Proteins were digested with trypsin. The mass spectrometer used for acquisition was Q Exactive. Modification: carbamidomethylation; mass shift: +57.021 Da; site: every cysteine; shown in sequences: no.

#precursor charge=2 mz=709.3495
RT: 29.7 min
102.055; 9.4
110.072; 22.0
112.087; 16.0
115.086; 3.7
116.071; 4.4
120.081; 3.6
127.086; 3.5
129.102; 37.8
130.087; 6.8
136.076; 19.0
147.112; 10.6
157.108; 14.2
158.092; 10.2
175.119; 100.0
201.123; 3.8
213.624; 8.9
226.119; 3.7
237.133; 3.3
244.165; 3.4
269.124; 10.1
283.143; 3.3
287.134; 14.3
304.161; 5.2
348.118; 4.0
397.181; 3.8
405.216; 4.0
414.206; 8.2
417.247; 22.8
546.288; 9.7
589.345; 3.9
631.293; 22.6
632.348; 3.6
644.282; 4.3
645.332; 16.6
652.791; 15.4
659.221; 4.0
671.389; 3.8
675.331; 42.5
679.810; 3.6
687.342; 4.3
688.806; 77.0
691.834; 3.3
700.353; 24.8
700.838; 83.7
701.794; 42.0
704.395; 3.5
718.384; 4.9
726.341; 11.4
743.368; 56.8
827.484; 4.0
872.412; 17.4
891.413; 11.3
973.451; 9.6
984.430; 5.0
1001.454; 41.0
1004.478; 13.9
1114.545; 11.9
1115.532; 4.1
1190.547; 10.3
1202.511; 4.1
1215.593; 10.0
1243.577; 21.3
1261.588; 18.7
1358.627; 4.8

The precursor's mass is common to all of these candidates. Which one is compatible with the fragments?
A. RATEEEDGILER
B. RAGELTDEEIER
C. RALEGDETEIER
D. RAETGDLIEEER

Choice B, RAGELTDEEIER. Compare the matched b and y ions: 9 for A, 16 for B, 12 for C and 9 for D.

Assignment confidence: firm
Peak assignments:
102.055  imm(E)
112.087  imm(R-NH3)
157.108  y(1)-H2O
158.092  y(1)-NH3
175.119  y(1)
287.134  y(2)-NH3
304.161  y(2)
397.181  b(4)-NH3
414.206  b(4)
417.247  y(3)
546.288  y(4)
631.293  y(11)^2
675.331  y(5)
700.353  parent-H2O^2
700.838  parent-NH3^2
726.341  b(7)-NH3
743.368  b(7)
872.412  b(8)
891.413  y(7)
984.430  b(9)-NH3
1001.454  b(9)
1004.478  y(8)
1114.545  b(10)
1115.532  y(9)-H2O
1190.547  y(10)
1215.593  a(11)
1243.577  b(11)
1261.588  y(11)